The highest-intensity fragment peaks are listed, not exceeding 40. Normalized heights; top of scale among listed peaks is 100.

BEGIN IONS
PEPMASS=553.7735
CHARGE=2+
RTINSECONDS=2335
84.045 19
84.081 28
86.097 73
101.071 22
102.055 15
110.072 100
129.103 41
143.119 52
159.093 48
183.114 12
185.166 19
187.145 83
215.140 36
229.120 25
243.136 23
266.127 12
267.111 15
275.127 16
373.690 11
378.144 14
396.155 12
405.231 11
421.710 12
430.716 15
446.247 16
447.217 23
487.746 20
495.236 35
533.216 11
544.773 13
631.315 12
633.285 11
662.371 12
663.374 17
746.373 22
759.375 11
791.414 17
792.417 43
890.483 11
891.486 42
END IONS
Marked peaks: {"immonium E-H2O": 84.045, "immonium L/I": 86.097, "immonium Q": 101.071, "immonium E": 102.055, "immonium H": 110.072, "a2": 143.119, "immonium W": 159.093, "y2-H2O": 229.120, "b7-H2O^2+": 421.710, "b7^2+": 430.716, "b8^2+": 495.236, "p-H2O^2+": 544.773, "b5": 631.315, "b6": 759.375}
What it could be:
1. GLWHHQTEV	medium, 65%

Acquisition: Origin (species): Homo sapiens. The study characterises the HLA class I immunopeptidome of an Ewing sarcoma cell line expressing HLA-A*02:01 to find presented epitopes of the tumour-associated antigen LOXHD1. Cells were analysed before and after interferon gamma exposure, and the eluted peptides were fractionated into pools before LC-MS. Measurement was carried out with no protease digestion. Which instrument and fragmentation? Orbitrap Fusion and HCD.